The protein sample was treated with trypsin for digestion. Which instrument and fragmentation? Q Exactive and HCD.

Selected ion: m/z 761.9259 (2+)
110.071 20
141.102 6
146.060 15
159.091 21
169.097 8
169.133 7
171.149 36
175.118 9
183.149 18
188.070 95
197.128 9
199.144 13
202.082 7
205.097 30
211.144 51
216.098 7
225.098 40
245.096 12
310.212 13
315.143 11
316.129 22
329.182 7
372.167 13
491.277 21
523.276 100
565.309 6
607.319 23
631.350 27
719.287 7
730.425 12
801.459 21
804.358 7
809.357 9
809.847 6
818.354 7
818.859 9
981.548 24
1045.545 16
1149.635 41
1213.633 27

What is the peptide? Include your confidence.
LPVPAPM(ox)AVGAVQTR [0.99]

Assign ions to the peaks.
175.118 (y1); 631.350 (y6); 730.425 (y7); 801.459 (y8); 1045.545 (y10); 523.276 (y10 2+); 1213.633 (y12); 607.319 (y12 2+); 211.144 (b2); 310.212 (b3); 981.548 (y10-CH4SO); 491.277 (y10-CH4SO 2+); 1149.635 (y12-CH4SO); 183.149 (a2); 329.182 (int(VQT))